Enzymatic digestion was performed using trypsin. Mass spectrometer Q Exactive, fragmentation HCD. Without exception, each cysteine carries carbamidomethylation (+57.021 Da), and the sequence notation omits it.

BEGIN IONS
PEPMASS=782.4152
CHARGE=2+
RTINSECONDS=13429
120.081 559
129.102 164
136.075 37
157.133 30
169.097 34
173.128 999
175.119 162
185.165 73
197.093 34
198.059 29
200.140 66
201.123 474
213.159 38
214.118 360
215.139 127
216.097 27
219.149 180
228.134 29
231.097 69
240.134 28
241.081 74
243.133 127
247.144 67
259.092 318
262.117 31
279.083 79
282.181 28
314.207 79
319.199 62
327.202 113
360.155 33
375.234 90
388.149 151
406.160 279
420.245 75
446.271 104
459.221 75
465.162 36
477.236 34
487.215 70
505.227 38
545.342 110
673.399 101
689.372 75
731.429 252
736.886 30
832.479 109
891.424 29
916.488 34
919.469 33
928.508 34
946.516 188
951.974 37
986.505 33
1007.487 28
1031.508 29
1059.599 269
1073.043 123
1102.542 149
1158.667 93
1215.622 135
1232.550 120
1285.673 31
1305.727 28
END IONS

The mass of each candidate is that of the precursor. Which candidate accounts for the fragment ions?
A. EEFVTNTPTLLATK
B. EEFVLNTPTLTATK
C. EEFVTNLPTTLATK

EEFVLNTPTLTATK, candidate B. b and y ions with a match: 7 for A, 12 for B and 9 for C.

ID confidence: 99%
Peak identities:
| m/z | ion |
|---|---|
| 120.081 | imm(F) |
| 129.102 | y1-H2O |
| 231.097 | a2 |
| 241.081 | b2-H2O |
| 259.092 | b2 |
| 319.199 | y3 |
| 327.202 | int(VLN) |
| 388.149 | b3-H2O |
| 406.160 | b3 |
| 420.245 | y4 |
| 477.236 | a4 |
| 487.215 | b4-H2O |
| 505.227 | b4 |
| 731.429 | y7 |
| 832.479 | y8 |
| 928.508 | y9-H2O |
| 946.516 | y9 |
| 1031.508 | b9 |
| 1059.599 | y10 |
| 1158.667 | y11 |
| 1305.727 | y12 |
Likely interfering peptide: TVLESLDDEKLADNEQVASLR [z=3] - y1 175.119, b2 201.123, b3 314.207, y3 375.234, y4 446.271, y5 545.342, y6 673.399, y8 916.488, y10 1102.542, y11 1215.622